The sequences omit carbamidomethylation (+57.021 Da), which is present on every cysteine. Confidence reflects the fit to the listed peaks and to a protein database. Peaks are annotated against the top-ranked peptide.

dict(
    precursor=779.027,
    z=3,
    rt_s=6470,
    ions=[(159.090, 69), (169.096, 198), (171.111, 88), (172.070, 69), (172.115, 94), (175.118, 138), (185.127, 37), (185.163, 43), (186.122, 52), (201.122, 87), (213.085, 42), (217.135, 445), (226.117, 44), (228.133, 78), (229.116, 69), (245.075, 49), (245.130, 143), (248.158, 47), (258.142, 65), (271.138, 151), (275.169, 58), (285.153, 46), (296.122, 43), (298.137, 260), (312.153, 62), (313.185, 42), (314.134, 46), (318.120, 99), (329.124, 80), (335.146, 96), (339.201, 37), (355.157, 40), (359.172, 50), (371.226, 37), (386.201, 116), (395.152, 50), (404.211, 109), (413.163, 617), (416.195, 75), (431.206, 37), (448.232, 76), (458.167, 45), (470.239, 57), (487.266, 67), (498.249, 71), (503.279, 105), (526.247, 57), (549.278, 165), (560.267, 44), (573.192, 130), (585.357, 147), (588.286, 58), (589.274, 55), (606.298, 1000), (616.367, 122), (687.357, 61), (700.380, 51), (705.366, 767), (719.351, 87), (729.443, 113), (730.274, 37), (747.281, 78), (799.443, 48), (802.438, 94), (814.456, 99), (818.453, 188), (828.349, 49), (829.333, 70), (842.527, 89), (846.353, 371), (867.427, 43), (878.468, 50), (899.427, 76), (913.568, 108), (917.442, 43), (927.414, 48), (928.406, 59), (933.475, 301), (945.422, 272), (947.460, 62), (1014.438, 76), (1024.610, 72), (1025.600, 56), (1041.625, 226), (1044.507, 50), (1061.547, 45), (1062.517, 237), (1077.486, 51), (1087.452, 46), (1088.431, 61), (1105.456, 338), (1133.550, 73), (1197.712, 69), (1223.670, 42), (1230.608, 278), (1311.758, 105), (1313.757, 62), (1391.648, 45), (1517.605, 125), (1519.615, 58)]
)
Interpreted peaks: 175.118 [y1], 335.146 [y2], 448.232 [y3], 549.278 [y4], 606.298 [y5], 705.366 [y6], 818.453 [y7], 933.475 [y8], 1062.517 [y9], 1133.550 [y10], 1230.608 [y11], 312.153 [b3], 560.267 [b5], 846.353 [b8], 945.422 [b9], 1105.456 [b10], 1517.605 [b14], 318.120 [y2-NH3], 431.206 [y3-NH3], 588.286 [y5-H2O], 589.274 [y5-NH3], 687.357 [y6-H2O], 1044.507 [y9-H2O], 828.349 [b8-H2O], 829.333 [b8-NH3], 927.414 [b9-H2O], 928.406 [b9-NH3], 1087.452 [b10-H2O], 1088.431 [b10-NH3], 169.096 [int. PA], 172.070 [int. GN], 201.122 [int. DI-CO], 213.085 [int. PD], 229.116 [int. DI], 245.075 [int. ED], 258.142 [int. VGT], 296.122 [int. PDT-H2O], 298.137 [int. PAE], 314.134 [int. PDT], 329.124 [int. CPA], 371.226 [int. IVGT], 413.163 [int. PAED], 458.167 [int. CPAE], 526.247 [int. PAEDI]
Plausible peptides:
- VPDTFGNDVCPAEDIVGTLCR [confident]
PTMs: only the fixed ones
Share of listed intensity explained: 60%
Cleavages seen: 15 of 20
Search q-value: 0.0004
Neutral mass: 2334.059 Da
Residues the ladder does not order: V1-D3, T4-F5, G6-D8

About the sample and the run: The proteins underwent trypsin digestion. Measured on Q Exactive.